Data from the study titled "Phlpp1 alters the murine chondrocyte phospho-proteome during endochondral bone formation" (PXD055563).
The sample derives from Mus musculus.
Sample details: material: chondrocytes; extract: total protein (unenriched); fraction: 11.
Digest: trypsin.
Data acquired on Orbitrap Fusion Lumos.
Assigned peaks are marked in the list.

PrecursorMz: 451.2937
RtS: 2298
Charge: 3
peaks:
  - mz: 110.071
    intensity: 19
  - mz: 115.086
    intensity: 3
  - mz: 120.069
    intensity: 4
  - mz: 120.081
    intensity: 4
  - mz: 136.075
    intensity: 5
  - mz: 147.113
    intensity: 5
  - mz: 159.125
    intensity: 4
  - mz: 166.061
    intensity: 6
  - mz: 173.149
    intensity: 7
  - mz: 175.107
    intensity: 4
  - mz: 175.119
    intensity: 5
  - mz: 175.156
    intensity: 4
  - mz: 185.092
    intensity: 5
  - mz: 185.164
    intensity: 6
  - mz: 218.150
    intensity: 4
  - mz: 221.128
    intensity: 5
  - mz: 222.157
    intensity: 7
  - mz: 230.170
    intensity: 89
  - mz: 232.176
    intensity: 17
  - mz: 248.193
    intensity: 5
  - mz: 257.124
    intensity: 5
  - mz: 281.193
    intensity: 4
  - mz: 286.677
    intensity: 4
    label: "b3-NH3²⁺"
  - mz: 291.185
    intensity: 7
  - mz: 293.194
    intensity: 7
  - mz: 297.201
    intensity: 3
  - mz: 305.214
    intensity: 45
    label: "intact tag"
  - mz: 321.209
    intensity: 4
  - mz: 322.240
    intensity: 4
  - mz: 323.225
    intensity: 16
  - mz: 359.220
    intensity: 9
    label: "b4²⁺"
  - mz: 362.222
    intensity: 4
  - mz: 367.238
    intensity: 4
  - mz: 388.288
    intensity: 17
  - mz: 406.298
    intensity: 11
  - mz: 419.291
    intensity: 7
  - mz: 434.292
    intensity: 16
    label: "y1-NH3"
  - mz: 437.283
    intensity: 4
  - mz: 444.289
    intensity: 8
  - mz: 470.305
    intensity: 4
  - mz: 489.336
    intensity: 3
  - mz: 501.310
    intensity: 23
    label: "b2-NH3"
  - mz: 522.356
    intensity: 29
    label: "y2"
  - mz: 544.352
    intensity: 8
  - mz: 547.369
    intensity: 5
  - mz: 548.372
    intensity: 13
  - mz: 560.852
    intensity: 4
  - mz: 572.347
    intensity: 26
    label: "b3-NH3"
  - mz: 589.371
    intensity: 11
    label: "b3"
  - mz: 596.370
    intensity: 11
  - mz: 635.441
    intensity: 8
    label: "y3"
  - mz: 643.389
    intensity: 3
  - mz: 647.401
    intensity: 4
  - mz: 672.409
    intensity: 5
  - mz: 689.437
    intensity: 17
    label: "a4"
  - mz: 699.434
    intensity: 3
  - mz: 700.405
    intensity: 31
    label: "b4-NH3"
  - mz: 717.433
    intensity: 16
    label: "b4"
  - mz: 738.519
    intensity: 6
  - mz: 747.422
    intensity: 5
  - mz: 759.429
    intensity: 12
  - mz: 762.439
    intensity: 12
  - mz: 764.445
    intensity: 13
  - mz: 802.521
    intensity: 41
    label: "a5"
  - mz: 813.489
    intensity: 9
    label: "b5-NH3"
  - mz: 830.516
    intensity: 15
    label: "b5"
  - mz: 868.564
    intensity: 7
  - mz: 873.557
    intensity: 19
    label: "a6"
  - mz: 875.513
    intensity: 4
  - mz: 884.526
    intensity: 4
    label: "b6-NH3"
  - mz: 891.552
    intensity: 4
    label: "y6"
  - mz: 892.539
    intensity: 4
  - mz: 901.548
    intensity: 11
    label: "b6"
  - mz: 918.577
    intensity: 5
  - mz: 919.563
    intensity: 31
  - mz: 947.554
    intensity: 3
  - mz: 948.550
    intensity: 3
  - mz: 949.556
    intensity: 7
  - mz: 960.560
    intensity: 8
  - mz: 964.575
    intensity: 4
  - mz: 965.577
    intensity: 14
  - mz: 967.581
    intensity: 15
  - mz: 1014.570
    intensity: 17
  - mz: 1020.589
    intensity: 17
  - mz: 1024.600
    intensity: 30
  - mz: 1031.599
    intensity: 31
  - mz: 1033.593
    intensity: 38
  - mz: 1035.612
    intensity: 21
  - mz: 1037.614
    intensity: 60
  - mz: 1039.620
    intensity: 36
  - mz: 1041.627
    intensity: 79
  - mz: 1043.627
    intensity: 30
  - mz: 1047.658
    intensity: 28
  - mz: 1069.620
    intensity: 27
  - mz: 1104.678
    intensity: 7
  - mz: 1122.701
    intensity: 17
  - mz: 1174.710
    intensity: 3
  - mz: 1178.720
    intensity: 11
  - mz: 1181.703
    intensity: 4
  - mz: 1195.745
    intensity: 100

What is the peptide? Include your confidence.
[TMTpro]-RGAQLAK[TMTpro] (0.95)

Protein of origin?
U2 small nuclear ribonucleoprotein A' (Snrpa1, P57784), residues 166 to 172.

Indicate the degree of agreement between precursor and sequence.
theoretical_mz=451.2937; error=0.0 ppm.

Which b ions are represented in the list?
b3, b4, b5 and b6.